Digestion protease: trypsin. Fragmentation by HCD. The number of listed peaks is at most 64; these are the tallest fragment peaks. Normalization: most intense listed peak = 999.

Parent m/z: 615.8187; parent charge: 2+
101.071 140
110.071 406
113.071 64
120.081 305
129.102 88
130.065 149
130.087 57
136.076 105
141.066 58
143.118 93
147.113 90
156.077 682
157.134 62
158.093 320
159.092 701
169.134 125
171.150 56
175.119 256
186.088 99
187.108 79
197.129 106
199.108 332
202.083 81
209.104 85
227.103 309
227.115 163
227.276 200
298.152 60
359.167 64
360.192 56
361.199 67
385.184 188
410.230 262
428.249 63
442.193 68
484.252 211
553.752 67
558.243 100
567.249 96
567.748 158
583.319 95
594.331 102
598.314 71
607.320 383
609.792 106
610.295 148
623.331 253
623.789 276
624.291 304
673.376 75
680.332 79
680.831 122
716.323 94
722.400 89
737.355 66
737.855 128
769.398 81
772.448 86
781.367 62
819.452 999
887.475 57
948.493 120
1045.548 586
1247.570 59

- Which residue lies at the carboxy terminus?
  Arginine (R).

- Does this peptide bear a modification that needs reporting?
  No, there is none to report.

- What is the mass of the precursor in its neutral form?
  The m/z less the proton mass (1.00728), all multiplied by 2, is 1229.623 Da.

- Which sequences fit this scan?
  NAPEPVYVWR 99%

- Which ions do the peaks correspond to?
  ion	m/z
immonium Y	136.08
a2+	158.09
immonium W	159.09
y1+	175.12
b2+	186.09
PVY internal	360.19
y2+	361.20
y6++	410.23
y4+	623.33
y5+	722.40
y6+	819.45
y7+	948.49
y8+	1045.55

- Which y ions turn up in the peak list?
  y1, y2, y4, y5, y6, y7 and y8.

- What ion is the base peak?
  The peak at m/z 819.452 is assigned to y6+, which represents the last 6 residues (PVYVWR), charge 1+.

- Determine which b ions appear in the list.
  b2.

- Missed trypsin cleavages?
  No missed cleavages.